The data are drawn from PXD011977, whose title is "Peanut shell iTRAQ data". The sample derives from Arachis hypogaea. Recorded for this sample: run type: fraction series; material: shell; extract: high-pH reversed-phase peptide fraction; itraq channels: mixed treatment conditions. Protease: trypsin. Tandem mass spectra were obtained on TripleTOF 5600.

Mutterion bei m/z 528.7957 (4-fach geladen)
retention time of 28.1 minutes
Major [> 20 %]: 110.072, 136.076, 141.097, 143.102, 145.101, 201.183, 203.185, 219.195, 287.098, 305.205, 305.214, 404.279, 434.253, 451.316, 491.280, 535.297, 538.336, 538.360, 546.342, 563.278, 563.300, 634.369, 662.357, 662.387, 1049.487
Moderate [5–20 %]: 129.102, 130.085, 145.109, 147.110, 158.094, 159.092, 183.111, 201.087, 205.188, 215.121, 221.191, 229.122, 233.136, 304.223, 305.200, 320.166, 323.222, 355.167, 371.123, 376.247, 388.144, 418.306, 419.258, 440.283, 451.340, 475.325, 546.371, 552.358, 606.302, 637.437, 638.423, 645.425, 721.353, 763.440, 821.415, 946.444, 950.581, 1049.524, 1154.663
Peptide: [iTRAQ8plex]-EEVTGNDIAEIVSK[iTRAQ8plex] - near certain, 99%
Formula: C77[13C]14H154N22[15N]2O32
Calculated monoisotopic mass: 2111.1571 Da
Mass error: -1.6 ppm
Matched intensity: 35%
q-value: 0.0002
Neutral mass: 2111.154 Da
Stretches of unproven order: T4-D7, E10-V12
Ion assignments:
287.098	int. GND
305.214	cleaved tag
388.144	int. TGND
434.253	b1+
440.283	y5++
451.316	y1+
535.297	a2+
538.360	y2+
563.300	b2+
634.369	a3+
662.357	b3+
950.581	y6+
1049.487	b7+